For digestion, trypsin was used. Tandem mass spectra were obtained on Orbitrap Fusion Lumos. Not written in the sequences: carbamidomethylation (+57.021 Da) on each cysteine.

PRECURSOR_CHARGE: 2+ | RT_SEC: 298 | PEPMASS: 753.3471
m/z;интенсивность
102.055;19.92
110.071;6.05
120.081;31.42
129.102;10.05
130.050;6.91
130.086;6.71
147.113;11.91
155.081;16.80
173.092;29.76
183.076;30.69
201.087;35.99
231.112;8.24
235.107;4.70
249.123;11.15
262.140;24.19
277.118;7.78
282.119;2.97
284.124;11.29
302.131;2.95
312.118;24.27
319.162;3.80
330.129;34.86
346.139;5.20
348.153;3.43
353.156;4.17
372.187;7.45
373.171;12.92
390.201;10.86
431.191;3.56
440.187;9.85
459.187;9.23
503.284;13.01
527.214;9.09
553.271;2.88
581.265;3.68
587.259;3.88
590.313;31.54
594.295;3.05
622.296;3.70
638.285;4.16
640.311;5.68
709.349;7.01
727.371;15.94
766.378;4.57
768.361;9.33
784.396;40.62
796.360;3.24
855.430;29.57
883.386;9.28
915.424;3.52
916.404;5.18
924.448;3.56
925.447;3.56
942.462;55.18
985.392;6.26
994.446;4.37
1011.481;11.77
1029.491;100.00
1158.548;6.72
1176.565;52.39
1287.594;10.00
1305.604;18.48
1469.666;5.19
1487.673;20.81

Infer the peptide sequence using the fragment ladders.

Precursor m/z 753.3471, charge 2+, neutral mass 1504.680 Da.

y series (read from the C-terminus; start 19.018, water plus a proton):
y1 147.113: +128.095 = K
y2 262.140: +115.027 = D
y3 390.201: +128.061 = Q
y4 503.284: +113.083 = L/I
y5 590.313: +87.029 = S
y6 727.371: +137.058 = H
y7 784.396: +57.025 = G
y8 855.430: +71.034 = A
y9 942.462: +87.032 = S
y10 1029.491: +87.029 = S
y11 1176.565: +147.074 = F
y12 1305.604: +129.039 = E
The whole peptide (MH+) lies 200.08 above the last y ion, matching a gap (could be A + E, in either order)

b-ion series, N-terminus onward, starting at 1.007 (a proton):
b2 201.087: +200.080 = a gap (could be A + E, in either order)
b3 330.129: +129.042 = E

What the steps support is [200.080 Da]EFSSAGHSLQDK; they leave the rest open. Read L as L or I.

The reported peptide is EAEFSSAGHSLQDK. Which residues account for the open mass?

Gap 200.080 -> EA (200.080)
The peptide's calculated mass is 1504.679 Da.

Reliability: very high
Peak identities:
- y_1, 147.113
- y_2, 262.140
- y_3, 390.201
- y_4, 503.284
- y_5, 590.313
- y_6, 727.371
- y_7, 784.396
- y_8, 855.430
- y_9, 942.462
- y_10, 1029.491
- y_11, 1176.565
- y_12, 1305.604
- b_2, 201.087
- b_3, 330.129
- y_1-18, 129.102
- y_1-17, 130.086
- y_3-18, 372.187
- y_3-17, 373.171
- y_7-18, 766.378
- y_9-18, 924.448
- y_10-18, 1011.481
- y_11-18, 1158.548
- y_12-18, 1287.594
- b_2-18, 183.076
- b_3-18, 312.118
- b_4-18, 459.187
- b_10-18, 985.392
- a_1, 102.055
- a_2, 173.092
- a_3, 302.131
- internal FS, 235.107
- internal EF-28, 249.123
- internal EF, 277.118
- internal GHS, 282.119
- internal AEF, 348.153
- internal SAGH, 353.156
- Imm-H, 110.071
- Imm-F, 120.081
- y_9-18 isotope, 925.447